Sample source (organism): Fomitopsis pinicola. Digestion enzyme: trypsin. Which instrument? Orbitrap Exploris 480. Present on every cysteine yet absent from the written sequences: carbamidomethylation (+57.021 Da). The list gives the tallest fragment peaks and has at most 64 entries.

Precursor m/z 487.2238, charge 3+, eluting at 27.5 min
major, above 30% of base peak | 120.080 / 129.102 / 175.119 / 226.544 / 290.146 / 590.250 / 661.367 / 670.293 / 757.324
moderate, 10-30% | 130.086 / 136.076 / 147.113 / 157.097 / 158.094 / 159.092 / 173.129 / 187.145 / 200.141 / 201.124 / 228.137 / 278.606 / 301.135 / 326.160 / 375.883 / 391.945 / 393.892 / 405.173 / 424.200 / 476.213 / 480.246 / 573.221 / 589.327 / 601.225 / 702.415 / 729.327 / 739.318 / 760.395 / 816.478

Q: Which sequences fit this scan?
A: WRDPDSLNADDR (99%)

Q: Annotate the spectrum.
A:
590.25 → y(5)
175.12 → y(1)
757.32 → b(6)
290.15 → y(2)
670.29 → b(5)
573.22 → y(5)-NH3
476.21 → y(4)
739.32 → b(6)-H2O
729.33 → a(6)
158.09 → y(1)-NH3
405.17 → y(3)
159.09 → imm(W)
326.16 → b(2)-NH3